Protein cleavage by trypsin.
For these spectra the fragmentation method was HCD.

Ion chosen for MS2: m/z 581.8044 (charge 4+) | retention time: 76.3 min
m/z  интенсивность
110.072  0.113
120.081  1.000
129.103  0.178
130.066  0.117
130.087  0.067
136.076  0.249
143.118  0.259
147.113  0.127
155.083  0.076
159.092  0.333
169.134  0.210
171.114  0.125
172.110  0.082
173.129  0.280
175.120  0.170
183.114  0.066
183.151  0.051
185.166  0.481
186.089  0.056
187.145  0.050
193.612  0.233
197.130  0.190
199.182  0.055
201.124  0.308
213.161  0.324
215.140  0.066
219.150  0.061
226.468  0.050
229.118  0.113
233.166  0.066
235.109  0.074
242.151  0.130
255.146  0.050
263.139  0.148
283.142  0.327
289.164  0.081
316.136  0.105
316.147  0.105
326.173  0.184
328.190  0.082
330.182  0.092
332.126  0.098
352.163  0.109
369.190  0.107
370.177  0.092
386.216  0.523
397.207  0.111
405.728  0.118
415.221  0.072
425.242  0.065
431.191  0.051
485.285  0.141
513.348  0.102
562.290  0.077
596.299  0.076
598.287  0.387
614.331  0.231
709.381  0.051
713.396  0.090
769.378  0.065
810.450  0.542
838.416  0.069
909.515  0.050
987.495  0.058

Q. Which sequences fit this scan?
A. GIAAQEAGAFAWEIVPVEVPGGR (confident, 99%)

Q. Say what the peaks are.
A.
120.081  imm(F)
143.118  a2
155.083  internal PG
159.092  imm(W)
169.134  internal VP-CO
171.114  b2
175.120  y1
185.166  internal IV-CO
193.612  y4++
197.130  internal VP
201.124  internal VE-CO
213.161  internal IV
229.118  internal VE
242.151  b3
289.164  y3
326.173  internal PVE
328.190  internal VEV
369.190  y4-NH3
386.216  y4
405.728  y8++
425.242  internal VPVE
485.285  y5
614.331  y6
713.396  y7
810.450  y8
909.515  y9
987.495  b11

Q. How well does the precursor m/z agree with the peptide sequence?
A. Using the theoretical m/z of 581.8063, one obtains an error of -3.3 ppm.

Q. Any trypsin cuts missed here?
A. It has none.